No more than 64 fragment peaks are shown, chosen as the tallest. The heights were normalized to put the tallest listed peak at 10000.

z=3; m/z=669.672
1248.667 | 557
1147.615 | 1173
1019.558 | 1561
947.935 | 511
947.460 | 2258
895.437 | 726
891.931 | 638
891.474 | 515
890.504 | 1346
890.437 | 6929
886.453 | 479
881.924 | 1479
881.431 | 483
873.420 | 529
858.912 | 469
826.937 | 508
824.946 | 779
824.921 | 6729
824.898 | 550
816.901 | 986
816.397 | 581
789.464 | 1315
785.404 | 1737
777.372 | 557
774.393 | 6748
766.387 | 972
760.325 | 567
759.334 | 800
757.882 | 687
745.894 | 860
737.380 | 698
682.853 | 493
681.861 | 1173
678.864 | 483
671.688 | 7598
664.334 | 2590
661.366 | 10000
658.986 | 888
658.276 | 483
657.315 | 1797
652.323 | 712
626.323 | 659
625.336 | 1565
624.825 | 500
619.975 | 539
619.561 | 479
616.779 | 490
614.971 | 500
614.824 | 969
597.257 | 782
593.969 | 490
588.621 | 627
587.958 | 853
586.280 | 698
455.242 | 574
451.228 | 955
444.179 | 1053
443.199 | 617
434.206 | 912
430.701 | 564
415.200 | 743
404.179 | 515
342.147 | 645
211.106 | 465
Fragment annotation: 451.23 = y3 | 661.37 = y5 | 789.46 = y6 | 890.50 = y7 | 1019.56 = y8 | 1147.62 = y9 | 1248.67 = y10 | 624.83 = y10 2+ | 681.86 = y11 2+ | 745.89 = y12 2+ | 774.39 = y13 2+ | 824.92 = y14 2+ | 890.44 = y15 2+ | 947.46 = y16 2+ | 759.33 = b7 | 434.21 = y3-NH3 | 737.38 = y12-NH3 2+ | 816.40 = y14-NH3 2+ | 881.43 = y15-H2O 2+ | 881.92 = y15-NH3 2+ | 211.11 = b2-NH3 | 342.15 = b3-NH3 | 443.20 = b4-NH3 | 816.90 = y14-NH3 2+ isotope
Peptide: LNMTGQNTQETKPLFER (very high, 99%)
Modified residues: none | Chemical formula: C85H139N25O29S | Calculated mass: 2005.9891 Da | Share of listed intensity explained: 57% | Bonds covered: 13 of 16 | Protein match: Aminopeptidase (EDS130_LOCUS11504, A0A814C090) | Precursor neutral mass: 2005.994 Da

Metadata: The specimen is from Adineta vaga. Sample conditions: material: whole animal soluble protein extract. Cleaved with trypsin. Instrument for these spectra: timsTOF Pro.